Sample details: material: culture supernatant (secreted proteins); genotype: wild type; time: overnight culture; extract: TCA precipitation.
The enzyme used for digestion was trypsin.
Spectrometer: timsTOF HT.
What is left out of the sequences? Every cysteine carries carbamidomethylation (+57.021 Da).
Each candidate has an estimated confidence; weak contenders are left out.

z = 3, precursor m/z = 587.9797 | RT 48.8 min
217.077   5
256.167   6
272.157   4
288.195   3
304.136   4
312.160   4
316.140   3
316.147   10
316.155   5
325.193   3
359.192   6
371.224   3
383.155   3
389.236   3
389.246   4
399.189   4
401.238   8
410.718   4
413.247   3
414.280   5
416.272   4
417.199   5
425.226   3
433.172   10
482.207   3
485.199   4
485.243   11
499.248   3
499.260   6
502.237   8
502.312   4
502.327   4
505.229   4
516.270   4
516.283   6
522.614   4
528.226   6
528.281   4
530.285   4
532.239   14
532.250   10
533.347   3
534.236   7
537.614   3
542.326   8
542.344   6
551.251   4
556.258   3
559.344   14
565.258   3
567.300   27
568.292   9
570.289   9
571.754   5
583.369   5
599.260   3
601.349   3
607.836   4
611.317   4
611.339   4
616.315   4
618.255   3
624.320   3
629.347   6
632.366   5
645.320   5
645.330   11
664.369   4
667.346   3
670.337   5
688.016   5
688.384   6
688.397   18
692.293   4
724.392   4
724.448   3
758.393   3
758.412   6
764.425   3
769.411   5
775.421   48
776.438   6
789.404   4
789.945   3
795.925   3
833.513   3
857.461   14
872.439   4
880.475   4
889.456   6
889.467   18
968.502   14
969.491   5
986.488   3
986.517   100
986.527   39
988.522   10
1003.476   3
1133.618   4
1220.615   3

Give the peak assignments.
389.236,y3
502.327,y4
559.344,y5
688.384,y6
775.421,y7
889.467,y8
986.517,y9
567.300,y10 2+
1220.615,y11
667.346,y12 2+
316.147,b3
542.326,b5
629.347,b6
371.224,y3-H2O
758.393,y7-NH3
872.439,y8-NH3
968.502,y9-H2O
485.243,y9-NH3 2+
764.425,y14-H2O 2+
611.339,b6-H2O
758.412,b7-H2O
969.491,b9-H2O
485.199,int(PNSEG)

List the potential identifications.
SEVIISFPNSEGILEK, probability 99%